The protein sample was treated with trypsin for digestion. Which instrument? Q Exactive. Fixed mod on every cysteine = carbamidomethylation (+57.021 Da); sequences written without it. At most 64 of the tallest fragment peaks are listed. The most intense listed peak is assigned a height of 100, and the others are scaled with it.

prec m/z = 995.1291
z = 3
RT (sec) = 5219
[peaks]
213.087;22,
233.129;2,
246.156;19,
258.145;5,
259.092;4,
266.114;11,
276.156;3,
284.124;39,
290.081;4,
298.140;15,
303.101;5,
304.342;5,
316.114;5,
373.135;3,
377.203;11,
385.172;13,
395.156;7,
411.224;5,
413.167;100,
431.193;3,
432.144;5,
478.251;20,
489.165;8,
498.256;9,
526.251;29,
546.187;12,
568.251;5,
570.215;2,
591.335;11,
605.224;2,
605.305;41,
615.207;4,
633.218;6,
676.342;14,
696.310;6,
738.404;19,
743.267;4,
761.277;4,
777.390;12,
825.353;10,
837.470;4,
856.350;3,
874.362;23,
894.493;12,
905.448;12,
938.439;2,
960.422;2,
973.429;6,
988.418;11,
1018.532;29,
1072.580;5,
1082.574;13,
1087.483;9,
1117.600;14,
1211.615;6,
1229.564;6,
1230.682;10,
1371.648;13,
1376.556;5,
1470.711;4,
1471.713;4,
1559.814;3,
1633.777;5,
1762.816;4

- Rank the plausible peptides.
  DPAEIPFGEHGAEYVCESTGVFLTTEK
Estimated confidence: high
Not ruled out: none

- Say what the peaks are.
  [(213.087, "b2"), (258.145, "y2-H2O"), (266.114, "b3-H2O"), (276.156, "y2"), (284.124, "b3"), (290.081, "internal CE"), (298.140, "internal PAE"), (377.203, "y3"), (385.172, "a4"), (395.156, "b4-H2O"), (411.224, "internal PAEI"), (413.167, "b4"), (431.193, "internal PFGE"), (478.251, "y4"), (498.256, "a5"), (526.251, "b5"), (568.251, "internal PFGEH"), (591.335, "y5"), (738.404, "y6"), (837.470, "y7"), (894.493, "y8"), (1082.574, "y10"), (1211.615, "y11"), (1229.564, "y22++"), (1371.648, "y12"), (1470.711, "y13"), (1471.713, "y13 iso1"), (1633.777, "y14"), (1762.816, "y15")]

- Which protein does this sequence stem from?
  Glyceraldehyde-3-phosphate dehydrogenase, chloroplastic (GAPC1, A0A1Q9DI01, Symbiodinium microadriaticum), residues 394 to 420 (shared; other genes: 1).

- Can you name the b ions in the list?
  b2, b3, b4 and b5.

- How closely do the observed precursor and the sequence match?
  Error +2.1 ppm vs. calculated m/z 995.1270.

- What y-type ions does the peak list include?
  y2, y3, y4, y5, y6, y7, y8, y10, y11, y12, y13, y14, y15 and y22.